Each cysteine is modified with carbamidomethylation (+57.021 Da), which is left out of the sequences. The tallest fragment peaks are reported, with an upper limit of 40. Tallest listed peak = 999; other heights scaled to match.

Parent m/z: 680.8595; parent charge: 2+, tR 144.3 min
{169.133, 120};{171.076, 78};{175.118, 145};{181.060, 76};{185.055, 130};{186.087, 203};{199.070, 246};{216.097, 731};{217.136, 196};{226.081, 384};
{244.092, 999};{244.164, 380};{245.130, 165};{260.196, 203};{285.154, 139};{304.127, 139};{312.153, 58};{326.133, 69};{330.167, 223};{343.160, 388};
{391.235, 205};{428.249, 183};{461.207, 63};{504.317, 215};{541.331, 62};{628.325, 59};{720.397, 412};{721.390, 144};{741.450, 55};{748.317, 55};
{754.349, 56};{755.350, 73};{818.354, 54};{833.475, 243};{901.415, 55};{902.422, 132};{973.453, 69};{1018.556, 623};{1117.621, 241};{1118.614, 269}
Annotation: 186.09 int. GQ | 216.10 a2 | 217.14 int. LM-CO | 226.08 b2-H2O | 244.09 b2 | 245.13 int. LM | 260.20 y2 | 285.15 int. VGQ | 312.15 int. ISE-H2O | 326.13 b3-NH3 | 330.17 int. ISE | 343.16 b3 | 391.24 y3 | 461.21 int. SELM | 504.32 y4 | 720.40 y6 | 833.48 y7 | 1018.56 y9 | 1117.62 y10
Putative peptide: NEVGQISELMLK (prob. 99%)
Modifications: none
Mass error: -1.7 ppm
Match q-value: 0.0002
Observed mass: 1359.704 Da

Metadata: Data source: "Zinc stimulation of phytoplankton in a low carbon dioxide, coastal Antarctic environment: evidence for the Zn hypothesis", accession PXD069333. Sample details: organism: marine phytoplankton community (marine metagenome); material: seawater particulate biomass on GFF filter; setting: coastal Antarctic surface ocean, shipboard incubation. Protein cleavage by trypsin. Data acquired on Orbitrap Fusion.